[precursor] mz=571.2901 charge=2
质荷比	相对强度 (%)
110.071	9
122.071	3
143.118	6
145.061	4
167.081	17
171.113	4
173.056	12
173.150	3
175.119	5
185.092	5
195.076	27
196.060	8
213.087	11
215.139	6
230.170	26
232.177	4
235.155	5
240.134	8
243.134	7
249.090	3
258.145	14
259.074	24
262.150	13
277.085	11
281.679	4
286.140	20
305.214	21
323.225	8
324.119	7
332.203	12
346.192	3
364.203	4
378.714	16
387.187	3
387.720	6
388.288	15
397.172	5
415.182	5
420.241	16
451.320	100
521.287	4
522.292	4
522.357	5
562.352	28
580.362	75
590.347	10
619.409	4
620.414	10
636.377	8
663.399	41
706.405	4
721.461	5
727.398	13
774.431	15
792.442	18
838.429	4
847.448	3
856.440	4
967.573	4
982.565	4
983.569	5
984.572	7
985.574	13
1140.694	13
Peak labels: {"451.320": "y1 +K(+304.21)", "580.362": "y2 +E", "727.398": "y3 +M(+15.99)", "856.440": "y4 +E", "173.056": "b2 +DG", "286.140": "b3 +L", "415.182": "b4 +E", "562.352": "y2-H2O", "663.399": "y3-CH4SO", "792.442": "y4-CH4SO", "838.429": "y4-H2O", "397.172": "b4-H2O", "145.061": "a2", "258.145": "a3", "387.187": "a4", "305.214": "intact tag"}
Putative peptide: DGLEM(+15.99)EK(+304.21)
Confidence: near certain, 99%
PTMs: oxidation on M5 and a TMTpro tag on K7; Elemental formula: C41[13C]7H81N9[15N]2O18S; Monoisotopic mass: 1140.5657 Da; Matched intensity: 47%; Backbone bonds with an ion: 5 of 6; From protein: Translationally-controlled tumor protein (Tpt1, P63028); Residues: 165-171; Protein's organism: Mus musculus; Order not shown by the fragments: D1-G2

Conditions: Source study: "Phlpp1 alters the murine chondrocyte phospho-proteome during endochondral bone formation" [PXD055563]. The biological source of the sample is Mus musculus. Recorded for this sample: material: chondrocytes; extract: total protein (unenriched); fraction: 04. Cleavage enzyme: trypsin. Spectra were acquired on Orbitrap Fusion Lumos.